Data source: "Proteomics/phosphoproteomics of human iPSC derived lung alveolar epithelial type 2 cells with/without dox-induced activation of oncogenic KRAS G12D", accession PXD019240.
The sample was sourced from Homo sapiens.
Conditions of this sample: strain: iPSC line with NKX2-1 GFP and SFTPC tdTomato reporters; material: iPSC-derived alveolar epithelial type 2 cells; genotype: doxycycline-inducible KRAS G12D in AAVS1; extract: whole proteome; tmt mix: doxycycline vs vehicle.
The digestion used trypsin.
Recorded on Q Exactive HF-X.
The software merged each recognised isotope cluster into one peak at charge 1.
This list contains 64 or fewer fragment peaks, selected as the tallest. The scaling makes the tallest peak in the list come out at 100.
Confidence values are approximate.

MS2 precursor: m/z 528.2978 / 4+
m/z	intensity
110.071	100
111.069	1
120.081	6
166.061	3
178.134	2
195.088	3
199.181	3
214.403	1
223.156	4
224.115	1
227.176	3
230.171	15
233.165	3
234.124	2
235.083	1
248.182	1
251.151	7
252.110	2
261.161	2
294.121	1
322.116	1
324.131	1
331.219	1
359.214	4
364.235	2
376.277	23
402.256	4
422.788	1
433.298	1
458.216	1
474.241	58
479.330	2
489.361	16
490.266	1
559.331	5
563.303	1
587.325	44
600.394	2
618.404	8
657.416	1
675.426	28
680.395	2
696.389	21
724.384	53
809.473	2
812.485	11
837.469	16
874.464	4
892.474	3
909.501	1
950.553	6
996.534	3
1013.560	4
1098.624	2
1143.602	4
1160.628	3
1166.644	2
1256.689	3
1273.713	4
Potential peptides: {"[+229.1629]-EDLHILFSNHGEIK[+229.1629]": "high, 99%"}
Modifications: a TMT 6/10/11-plex tag on the N-terminus and a TMT 6/10/11-plex tag on K14
Formula: C90[13C]8H154N22[15N]2O27
Calculated mass: 2109.1624 Da
Mass error: -0.2 ppm
Intensity explained: 93%
Observed mass: 2109.162 Da
Order not shown by the fragments: S8-N9
Identified fragments: 110.071 -> H immonium, 474.241 -> b2, 724.384 -> b4, 587.325 -> b3, 675.426 -> y4, 376.277 -> y1, 696.389 -> a4, 489.361 -> y2, 837.469 -> b5, 230.171 -> intact tag, 812.485 -> y5, 618.404 -> y3, 251.151 -> internal LH, 950.553 -> b6, 120.081 -> F immonium, 559.331 -> a3, 1273.713 -> y9, 1143.602 -> y8-NH3, 223.156 -> internal LH-CO, 359.214 -> b1, 1013.560 -> y7, 233.165 -> internal LF-CO, 199.181 -> internal IL-CO, 1160.628 -> y8, 996.534 -> y7-NH3, 1256.689 -> y9-NH3, 227.176 -> internal IL, 195.088 -> internal HG, 364.235 -> internal LHI, 261.161 -> internal LF, 809.473 -> a5, 1166.644 -> b8-H2O, 600.394 -> y3-H2O, 252.110 -> internal NH, 909.501 -> y6-NH3, 331.219 -> a1, 657.416 -> y4-H2O, 324.131 -> internal HGE, 224.115 -> internal NH-CO